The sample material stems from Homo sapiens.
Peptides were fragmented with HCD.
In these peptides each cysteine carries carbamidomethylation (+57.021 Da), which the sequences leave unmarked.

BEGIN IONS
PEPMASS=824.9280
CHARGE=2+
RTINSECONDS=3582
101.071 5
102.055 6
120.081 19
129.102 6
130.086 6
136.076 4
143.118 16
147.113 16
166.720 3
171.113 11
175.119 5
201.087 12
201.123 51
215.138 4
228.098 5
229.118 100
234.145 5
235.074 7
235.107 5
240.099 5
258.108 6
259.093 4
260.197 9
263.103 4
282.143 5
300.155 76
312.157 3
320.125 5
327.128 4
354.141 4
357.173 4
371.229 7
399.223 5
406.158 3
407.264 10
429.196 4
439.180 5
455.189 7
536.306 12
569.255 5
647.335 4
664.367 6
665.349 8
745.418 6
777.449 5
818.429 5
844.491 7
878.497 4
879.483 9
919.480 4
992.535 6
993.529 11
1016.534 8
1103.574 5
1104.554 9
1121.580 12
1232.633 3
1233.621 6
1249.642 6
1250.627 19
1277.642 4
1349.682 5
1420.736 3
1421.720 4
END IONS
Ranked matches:
* VEAVEQN(deam)TLQEFLK [70%]
* VEAVEQ(deam)NTLQEFLK [25%]
Species: Homo sapiens
Observed mass: 1647.841 Da
Fragment annotation, assuming the first:
* 147.113 = y1
* 260.197 = y2
* 407.264 = y3
* 536.306 = y4
* 664.367 = y5
* 777.449 = y6
* 878.497 = y7
* 993.529 = y8
* 1121.580 = y9
* 1250.627 = y10
* 1349.682 = y11
* 1420.736 = y12
* 229.118 = b2
* 300.155 = b3
* 399.223 = b4
* 129.102 = y1-H2O
* 130.086 = y1-NH3
* 647.335 = y5-NH3
* 1103.574 = y9-H2O
* 1104.554 = y9-NH3
* 282.143 = b3-H2O
* 201.123 = a2
* 371.229 = a4
* 143.118 = int(AV-CO)
* 171.113 = int(AV)
* 201.087 = int(EA)
* 215.138 = int(TL)
* 240.099 = int(EQ-H2O)
* 258.108 = int(EQ)
* 429.196 = int(EAVE)
* 101.071 = imm Q
* 102.055 = imm E
* 120.081 = imm F